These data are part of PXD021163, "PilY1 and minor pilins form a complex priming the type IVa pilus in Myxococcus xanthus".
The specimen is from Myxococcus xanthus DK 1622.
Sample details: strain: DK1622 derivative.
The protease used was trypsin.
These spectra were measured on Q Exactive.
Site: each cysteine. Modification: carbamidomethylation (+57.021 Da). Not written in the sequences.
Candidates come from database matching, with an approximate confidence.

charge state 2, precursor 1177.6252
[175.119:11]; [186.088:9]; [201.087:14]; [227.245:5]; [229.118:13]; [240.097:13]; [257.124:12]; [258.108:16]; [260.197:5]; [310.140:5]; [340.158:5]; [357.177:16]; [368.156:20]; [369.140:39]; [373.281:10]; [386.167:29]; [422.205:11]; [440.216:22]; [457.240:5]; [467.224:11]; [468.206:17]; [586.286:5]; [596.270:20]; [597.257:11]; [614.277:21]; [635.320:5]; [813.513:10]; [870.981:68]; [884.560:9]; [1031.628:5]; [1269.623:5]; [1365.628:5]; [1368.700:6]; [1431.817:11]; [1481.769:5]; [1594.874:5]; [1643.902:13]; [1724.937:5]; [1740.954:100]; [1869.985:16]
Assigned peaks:
m/z 186.088: b2
m/z 201.087: internal AE
m/z 229.118: internal EV
m/z 240.097: b3-NH3
m/z 257.124: b3
m/z 258.108: internal GAE
m/z 260.197: y2
m/z 310.140: internal PPD
m/z 357.177: internal GAEV
m/z 368.156: b4-H2O
m/z 369.140: b4-NH3
m/z 373.281: y3
m/z 386.167: b4
m/z 467.224: b5-H2O
m/z 468.206: b5-NH3
m/z 586.286: a6
m/z 596.270: b6-H2O
m/z 597.257: b6-NH3
m/z 614.277: b6
m/z 813.513: y7
m/z 870.981: y16(2+)
m/z 884.560: y8
m/z 1031.628: y9
m/z 1431.817: y13
m/z 1643.902: y15
m/z 1740.954: y16
m/z 1869.985: y17
Putative peptide: QGAEVEPPDAESLFANQVVLLK
Certainty: fairly confident
Formula: C105H168N26O35 | Matched intensity: 85% | Protein: PhoH family protein (MXAN_3188, Q1D7I4) | Residues the ladder does not order: Q1-G2, P8-D9, A10-L13, N16-V19, L21-K22